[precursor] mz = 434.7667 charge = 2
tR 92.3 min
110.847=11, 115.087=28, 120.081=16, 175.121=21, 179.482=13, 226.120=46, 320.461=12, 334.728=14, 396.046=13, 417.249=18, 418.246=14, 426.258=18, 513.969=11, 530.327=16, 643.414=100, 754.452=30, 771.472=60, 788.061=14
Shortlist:
- PQLLLER, probability 99%
Modified residues: none
Chemical formula: C39H69N11O11
Precursor error: +1.2 ppm
Protein match: ATP-dependent RNA helicase DHX30 (DHX30, Q7L2E3)
Residues: 468-474
Species: Homo sapiens
Observed mass: 867.519 Da
Peptide ends: one end was not made by the enzyme
Peak annotations:
175.121	y1
417.249	y3
530.327	y4
643.414	y5
771.472	y6
226.120	b2
754.452	y6-17
426.258	prec-17(2+)

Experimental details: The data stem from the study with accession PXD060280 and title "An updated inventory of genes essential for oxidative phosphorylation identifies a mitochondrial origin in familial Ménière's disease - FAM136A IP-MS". Origin (species): Homo sapiens. The proteins had been digested by trypsin. Note that the data were acquired on Orbitrap Exploris 480 with HCD fragmentation.